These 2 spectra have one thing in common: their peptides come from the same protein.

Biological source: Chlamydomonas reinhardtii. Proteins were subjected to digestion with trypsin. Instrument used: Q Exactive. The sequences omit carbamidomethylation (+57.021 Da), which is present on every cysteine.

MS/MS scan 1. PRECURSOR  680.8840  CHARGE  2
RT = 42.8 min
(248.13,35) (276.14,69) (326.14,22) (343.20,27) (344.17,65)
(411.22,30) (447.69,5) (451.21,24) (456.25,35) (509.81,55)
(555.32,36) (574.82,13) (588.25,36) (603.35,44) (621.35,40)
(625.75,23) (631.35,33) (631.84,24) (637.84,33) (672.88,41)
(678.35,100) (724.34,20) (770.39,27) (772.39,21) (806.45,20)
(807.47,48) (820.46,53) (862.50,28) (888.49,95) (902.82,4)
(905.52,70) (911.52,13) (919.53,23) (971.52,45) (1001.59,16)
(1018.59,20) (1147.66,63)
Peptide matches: {"VNEIVKEVFQR": "99%"}
Fragment matches: 326.14 -> b(3)-NH3 | 456.25 -> b(4) | 509.81 -> y(8) 2+ | 555.32 -> b(5) | 631.35 -> y(10) 2+ | 678.35 -> y(5) | 806.45 -> y(6) | 888.49 -> y(7)-NH3 | 905.52 -> y(7) | 911.52 -> b(8) | 1001.59 -> y(8)-NH3 | 1018.59 -> y(8) | 1147.66 -> y(9)

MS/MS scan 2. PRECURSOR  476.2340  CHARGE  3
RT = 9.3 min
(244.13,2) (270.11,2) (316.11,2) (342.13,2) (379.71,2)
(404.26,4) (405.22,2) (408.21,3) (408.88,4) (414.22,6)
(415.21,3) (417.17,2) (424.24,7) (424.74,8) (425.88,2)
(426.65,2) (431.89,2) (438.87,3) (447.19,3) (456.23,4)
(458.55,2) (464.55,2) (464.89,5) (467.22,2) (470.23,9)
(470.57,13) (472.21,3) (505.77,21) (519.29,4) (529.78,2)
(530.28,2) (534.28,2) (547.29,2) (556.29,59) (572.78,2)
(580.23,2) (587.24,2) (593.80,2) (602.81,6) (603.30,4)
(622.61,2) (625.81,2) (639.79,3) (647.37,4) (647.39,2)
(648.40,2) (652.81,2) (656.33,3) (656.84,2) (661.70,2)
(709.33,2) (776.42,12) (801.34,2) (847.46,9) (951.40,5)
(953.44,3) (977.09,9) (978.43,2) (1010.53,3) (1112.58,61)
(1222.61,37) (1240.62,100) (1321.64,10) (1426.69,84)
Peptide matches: {"DAETYAEKDKTR": "99%"}
Fragment matches: 244.13 -> int. KD | 316.11 -> b(3) | 379.71 -> y(6)-H2O 2+ | 404.26 -> y(3) | 417.17 -> b(4) | 424.24 -> y(7) 2+ | 470.23 -> p-H2O 3+ | 470.57 -> p-H2O 3+ isotope | 505.77 -> y(8) 2+ | 519.29 -> y(4) | 547.29 -> y(9)-H2O 2+ | 556.29 -> y(9) 2+ | 580.23 -> b(5) | 647.39 -> y(5) | 656.33 -> y(11) 2+ | 776.42 -> y(6) | 847.46 -> y(7) | 1010.53 -> y(8) | 1222.61 -> y(10)-H2O | 1240.62 -> y(10) | 1426.69 -> p

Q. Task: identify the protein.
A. Uncharacterized protein (CHLRE_09g393200v5, A0A2K3DDD4).

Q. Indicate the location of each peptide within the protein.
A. VNEIVKEVFQR (381-391), DAETYAEKDKTR (550-561).

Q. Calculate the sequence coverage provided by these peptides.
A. 23/663 residues (3%).